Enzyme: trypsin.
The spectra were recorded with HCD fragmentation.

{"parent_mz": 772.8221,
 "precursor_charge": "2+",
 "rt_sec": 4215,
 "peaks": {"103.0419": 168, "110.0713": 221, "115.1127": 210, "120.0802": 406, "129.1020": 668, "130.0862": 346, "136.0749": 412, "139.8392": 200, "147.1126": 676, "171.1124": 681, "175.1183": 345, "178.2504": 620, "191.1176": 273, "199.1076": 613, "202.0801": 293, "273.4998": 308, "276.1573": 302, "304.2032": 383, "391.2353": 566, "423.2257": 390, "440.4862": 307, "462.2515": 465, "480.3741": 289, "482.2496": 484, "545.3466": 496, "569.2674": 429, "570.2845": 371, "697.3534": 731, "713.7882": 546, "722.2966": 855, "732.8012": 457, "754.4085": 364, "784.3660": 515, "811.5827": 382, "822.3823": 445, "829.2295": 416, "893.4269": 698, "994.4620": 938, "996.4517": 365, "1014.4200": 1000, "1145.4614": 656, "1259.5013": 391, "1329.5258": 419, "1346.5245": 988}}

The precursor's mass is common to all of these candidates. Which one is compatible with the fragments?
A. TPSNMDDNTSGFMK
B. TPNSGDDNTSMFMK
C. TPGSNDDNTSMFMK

The peptide is TPSNMDDNTSGFMK (A). Count the b and y ions that match: 8 for A, 5 for B and 4 for C.

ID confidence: 99%
Fragment ions: y1 (147.1126) | y7 (784.3660) | y9 (1014.4200) | y10 (1145.4614) | y11 (1259.5013) | y12 (1346.5245) | y13^2 (722.2966) | b2 (199.1076) | y1-H2O (129.1020) | y1-NH3 (130.0862) | y13-NH3^2 (713.7882) | a2 (171.1124) | int. SN (202.0801) | immonium F (120.0802)